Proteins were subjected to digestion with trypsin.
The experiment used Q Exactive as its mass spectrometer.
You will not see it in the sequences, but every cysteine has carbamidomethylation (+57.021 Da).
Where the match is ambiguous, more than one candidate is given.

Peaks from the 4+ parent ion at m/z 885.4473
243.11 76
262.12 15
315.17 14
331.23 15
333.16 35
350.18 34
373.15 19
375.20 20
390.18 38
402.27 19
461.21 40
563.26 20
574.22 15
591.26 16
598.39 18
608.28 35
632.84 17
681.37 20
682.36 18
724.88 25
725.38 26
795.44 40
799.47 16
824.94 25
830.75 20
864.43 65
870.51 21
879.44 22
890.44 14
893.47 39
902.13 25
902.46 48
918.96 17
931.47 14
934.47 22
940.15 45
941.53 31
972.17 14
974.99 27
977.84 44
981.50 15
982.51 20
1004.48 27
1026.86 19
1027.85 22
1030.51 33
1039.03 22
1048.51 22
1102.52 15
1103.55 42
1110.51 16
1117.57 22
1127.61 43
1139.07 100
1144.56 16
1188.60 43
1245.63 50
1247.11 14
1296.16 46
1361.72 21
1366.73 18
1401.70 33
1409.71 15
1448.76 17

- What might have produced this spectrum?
  AFNQFLNLTNVAEQYHSISPHGEAASNPVALAK
Est. probability: 99%

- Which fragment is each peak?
  y22++	1139.07
int NQ	243.11
y25+++	864.43
y24++	1245.63
y26+++ isotope	902.46
y25++	1296.16
y27+++	940.15
y28+++	977.84
y12+	1127.61
y23++	1188.60
y21++	1103.55
b4+	461.21
y18++	893.47
int FNQ	390.18
b5+	608.28
b3+	333.16
y20-NH3++	1030.51
y19++	974.99
y15++ isotope	725.38
y15++	724.88
y26+++	902.13
y17++	824.94
y20++	1039.03
y9+	870.51
y14+	1361.72
int FLN	375.20
y24+++	830.75
y14++	681.37
int PHGEAA	563.26
y29+++	1026.86
y4+	402.27
y6+	598.39
y13++	632.84
y15+	1448.76
b5-NH3+	591.26
y8+	799.47
int FN	262.12
y27++	1409.71
y3+	331.23
int TNV	315.17
b8-NH3+	931.47

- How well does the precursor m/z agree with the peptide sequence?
  Taking 885.4483 as the calculated m/z, the error equals -1.1 ppm.

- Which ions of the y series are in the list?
  y3, y4, y6, y8, y9, y12, y13, y14, y15, y17, y18, y19, y20, y21, y22, y23, y24, y25, y26, y27, y28 and y29.

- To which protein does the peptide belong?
  Phosphoenolpyruvate carboxylase (ppc, Q7MAX5), residues 74 to 106.